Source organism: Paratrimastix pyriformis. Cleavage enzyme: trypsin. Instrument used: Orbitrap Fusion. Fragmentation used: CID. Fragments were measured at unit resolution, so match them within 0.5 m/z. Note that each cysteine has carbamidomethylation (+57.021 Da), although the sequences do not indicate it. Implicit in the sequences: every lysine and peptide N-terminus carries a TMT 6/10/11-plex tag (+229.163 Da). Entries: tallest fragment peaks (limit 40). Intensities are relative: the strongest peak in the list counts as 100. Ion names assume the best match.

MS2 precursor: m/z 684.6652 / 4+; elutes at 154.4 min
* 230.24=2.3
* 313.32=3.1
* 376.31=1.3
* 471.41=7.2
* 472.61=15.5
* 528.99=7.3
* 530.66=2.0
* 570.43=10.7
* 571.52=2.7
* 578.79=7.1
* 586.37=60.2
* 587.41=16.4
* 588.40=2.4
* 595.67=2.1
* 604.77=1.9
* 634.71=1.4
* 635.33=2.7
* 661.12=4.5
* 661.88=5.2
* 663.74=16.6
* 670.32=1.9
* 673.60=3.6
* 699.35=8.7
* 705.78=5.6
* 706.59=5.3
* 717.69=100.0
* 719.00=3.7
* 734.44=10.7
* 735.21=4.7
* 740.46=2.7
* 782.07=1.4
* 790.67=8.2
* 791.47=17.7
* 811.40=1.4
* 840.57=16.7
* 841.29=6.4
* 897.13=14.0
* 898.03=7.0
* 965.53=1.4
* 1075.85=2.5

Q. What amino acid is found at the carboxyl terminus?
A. Lysine (K)

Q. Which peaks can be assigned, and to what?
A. y1 376.31, y3 586.37, y4(2+) 472.61, y5(2+) 528.99, y8(2+) 663.74, b6 965.53, b8(2+) 570.43, b11(2+) 705.78, b12(2+) 734.44, b14(2+) 840.57, b15(2+) 897.13, b16(2+) 1075.85, y2-18 471.41, b4-18 or y9(2+) 699.35, b4 or b16(3+) 717.69, y3 M+1 587.41

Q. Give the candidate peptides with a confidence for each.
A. VLCDTFSSSLAGIVLKPLK
Certainty: very high

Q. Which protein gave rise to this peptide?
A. Uncharacterized protein (PAPYR_289, A0ABQ8UVY1), residues 139 to 157.

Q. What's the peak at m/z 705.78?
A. m/z 705.78 is b11(2+): the first 11 residues (VLCDTFSSSLA), charge 2+.